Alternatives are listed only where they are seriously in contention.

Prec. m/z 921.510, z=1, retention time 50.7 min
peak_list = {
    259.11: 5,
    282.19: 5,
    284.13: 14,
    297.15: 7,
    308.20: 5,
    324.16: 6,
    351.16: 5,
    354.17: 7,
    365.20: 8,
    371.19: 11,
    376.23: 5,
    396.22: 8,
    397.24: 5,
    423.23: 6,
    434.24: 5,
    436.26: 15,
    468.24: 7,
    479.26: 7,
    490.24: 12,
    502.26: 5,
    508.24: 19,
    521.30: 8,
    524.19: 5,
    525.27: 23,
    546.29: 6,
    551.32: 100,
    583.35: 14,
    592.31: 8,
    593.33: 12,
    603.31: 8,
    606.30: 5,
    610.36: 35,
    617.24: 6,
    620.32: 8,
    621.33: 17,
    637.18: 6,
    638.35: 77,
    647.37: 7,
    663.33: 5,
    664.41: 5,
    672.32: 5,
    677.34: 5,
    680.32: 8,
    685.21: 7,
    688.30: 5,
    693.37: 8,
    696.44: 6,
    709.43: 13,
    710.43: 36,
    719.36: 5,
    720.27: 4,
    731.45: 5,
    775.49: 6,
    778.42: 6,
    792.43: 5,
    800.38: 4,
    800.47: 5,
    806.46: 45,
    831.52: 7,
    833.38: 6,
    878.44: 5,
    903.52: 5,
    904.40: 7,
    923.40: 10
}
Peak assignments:
| m/z | ion |
|---|---|
| 282.19 | internal LPA |
| 371.19 | b3 |
| 397.24 | y4 |
| 436.26 | internal PGLPA |
| 468.24 | b4 |
| 508.24 | b5-NH3 |
| 525.27 | b5 |
| 551.32 | y6 |
| 610.36 | a6 |
| 621.33 | b6-NH3 |
| 638.35 | b6 |
| 664.41 | y7 |
Match: QELPGLPAP
Confidence: 0.99
Next best: none
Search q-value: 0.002
Species: Homo sapiens
Neutral mass: 920.503 Da

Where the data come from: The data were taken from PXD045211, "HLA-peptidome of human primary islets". Organism of origin: Homo sapiens. Experimental condition: material: pancreatic islets; clinical group: non-diabetic donor; treatment: none (untreated); extract: HLA class I-bound peptides (W6/32 immunoprecipitation). Protease: none. Instrument of acquisition: timsTOF SCP.